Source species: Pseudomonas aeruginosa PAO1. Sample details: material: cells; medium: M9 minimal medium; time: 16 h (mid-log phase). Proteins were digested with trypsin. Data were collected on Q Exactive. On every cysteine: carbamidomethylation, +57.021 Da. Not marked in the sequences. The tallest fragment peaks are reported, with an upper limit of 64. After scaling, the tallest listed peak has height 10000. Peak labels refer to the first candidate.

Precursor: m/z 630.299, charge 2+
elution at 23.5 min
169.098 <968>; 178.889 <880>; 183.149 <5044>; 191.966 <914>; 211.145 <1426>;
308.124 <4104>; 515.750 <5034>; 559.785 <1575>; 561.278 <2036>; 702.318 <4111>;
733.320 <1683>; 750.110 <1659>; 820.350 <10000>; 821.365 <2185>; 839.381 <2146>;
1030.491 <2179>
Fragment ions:
  561.278 y6
  733.320 y8
  820.350 y9
  1030.491 y11
  515.750 y11++
  169.098 int(AP)
  183.149 int(PI-CO)
  211.145 int(PI)
Likeliest peptide: ASAPISGDGGNTGR
Match confidence: 90%
Competing matches: none
Molecular formula: C49H82N18O21 | Explained intensity: 62% | Backbone bonds with an ion: 4 of 13 | Residues the ladder does not order: A1-A3, P4-I5, G7-D8, G9-R14